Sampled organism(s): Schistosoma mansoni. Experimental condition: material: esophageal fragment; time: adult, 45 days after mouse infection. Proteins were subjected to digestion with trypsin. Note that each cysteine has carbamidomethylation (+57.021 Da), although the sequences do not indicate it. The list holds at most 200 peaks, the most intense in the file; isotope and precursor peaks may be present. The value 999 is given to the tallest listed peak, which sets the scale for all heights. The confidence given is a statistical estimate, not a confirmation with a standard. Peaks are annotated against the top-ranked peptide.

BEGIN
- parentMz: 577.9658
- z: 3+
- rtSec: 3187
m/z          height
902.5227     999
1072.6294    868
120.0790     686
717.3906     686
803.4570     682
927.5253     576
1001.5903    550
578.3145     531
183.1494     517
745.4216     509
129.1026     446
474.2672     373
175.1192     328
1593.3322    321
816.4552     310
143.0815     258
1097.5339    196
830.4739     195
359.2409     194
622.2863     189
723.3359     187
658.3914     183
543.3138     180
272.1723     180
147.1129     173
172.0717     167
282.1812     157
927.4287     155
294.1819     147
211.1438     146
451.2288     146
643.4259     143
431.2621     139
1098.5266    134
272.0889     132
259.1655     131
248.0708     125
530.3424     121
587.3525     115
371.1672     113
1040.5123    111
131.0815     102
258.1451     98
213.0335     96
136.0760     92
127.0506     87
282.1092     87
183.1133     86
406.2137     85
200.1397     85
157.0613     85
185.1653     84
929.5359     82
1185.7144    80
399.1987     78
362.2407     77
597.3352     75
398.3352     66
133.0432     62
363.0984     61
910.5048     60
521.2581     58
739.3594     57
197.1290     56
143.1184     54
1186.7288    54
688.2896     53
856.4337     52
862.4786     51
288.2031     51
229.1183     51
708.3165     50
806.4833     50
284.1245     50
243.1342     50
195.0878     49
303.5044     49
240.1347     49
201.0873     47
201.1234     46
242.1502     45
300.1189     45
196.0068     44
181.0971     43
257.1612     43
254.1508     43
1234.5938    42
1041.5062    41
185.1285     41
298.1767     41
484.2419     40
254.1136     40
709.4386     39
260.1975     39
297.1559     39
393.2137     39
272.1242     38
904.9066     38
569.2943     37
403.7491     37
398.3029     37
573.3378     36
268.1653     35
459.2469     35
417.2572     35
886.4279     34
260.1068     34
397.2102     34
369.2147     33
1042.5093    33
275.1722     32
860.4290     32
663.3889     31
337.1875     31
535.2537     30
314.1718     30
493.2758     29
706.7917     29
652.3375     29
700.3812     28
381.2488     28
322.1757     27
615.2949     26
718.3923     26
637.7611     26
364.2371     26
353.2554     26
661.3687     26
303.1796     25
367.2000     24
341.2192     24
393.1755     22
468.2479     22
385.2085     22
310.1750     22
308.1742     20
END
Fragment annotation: y1 +K (147.1129) | y2 +Q (275.1722) | y3 +M (406.2137) | y4 +E (535.2537) | y5 +S (622.2863) | y6 +T (723.3359) | y8 +GF (927.4287) | y9 +L (1040.5123) | y10 +G (1097.5339) | y11 +H (1234.5938) | b2 +AA (143.0815) | b3 +E (272.1242) | b4 +L (385.2085) | b9 (862.4786) | y1-H2O (129.1026) | y2-H2O (257.1612) | y2-NH3 (258.1451) | b3-H2O (254.1136) | b4-H2O (367.2000) | imm F (120.0790)
Assignment: AAELLHGLGFTSEMQK - almost certain
Mods: none
Monoisotopic mass: 1730.8662 Da
Share of listed intensity explained: 17%
Backbone bonds with an ion: 14 of 15
From protein: Putative atp-dependent transporter (G4VB63)
Location: 238-253
Precursor neutral mass: 1730.876 Da